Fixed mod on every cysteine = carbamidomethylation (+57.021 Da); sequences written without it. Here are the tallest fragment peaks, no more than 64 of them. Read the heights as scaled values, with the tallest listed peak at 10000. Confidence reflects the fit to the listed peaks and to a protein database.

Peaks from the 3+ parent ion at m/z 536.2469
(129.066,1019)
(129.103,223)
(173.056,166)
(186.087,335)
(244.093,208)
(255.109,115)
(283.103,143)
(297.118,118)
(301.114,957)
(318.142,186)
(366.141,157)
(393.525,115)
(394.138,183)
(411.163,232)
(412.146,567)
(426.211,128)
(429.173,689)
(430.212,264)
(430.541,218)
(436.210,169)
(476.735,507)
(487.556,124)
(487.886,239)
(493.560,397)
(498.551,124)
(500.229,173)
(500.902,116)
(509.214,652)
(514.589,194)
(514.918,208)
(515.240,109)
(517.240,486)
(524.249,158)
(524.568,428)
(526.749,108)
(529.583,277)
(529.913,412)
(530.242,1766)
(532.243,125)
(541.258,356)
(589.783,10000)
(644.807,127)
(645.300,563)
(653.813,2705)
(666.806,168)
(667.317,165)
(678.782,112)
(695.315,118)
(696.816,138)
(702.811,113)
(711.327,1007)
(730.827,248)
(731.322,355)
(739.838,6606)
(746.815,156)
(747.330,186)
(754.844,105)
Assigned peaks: [(509.214, "y_4"), (255.109, "y_4^2+"), (695.315, "y_6 +SV"), (426.211, "y_7^2+ +R"), (476.735, "y_8^2+ +T"), (541.258, "y_9^2+ +E"), (589.783, "y_10^2+ +P"), (653.813, "y_11^2+ +Q"), (711.327, "y_12^2+ +D"), (739.838, "y_13^2+ +G"), (493.560, "y_13^3+"), (517.240, "y_14^3+ +A"), (129.066, "b_2 +GA"), (186.087, "b_3 +G"), (301.114, "b_4 +D"), (429.173, "b_5 +Q"), (500.229, "b_10^2+"), (644.807, "y_11-H2O^2+"), (645.300, "y_11-NH3^2+"), (702.811, "y_12-NH3^2+"), (730.827, "y_13-H2O^2+"), (731.322, "y_13-NH3^2+"), (283.103, "b_4-H2O"), (411.163, "b_5-H2O"), (412.146, "b_5-NH3"), (530.242, "precursor-H2O^3+"), (173.056, "internal GD"), (244.093, "internal DQ")]
Peptide candidates: {"GAGDQPETRSVCSSR": 0.99}
Mods: only the fixed ones; Molecular formula: C61H103N23O26S; Share of listed intensity explained: 85%; Backbone bonds with an ion: 11 of 14; Observed mass: 1605.719 Da

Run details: Recorded for this sample: run type: standard. MS/MS fragmentation: HCD. Origin: chemical peptide synthesis.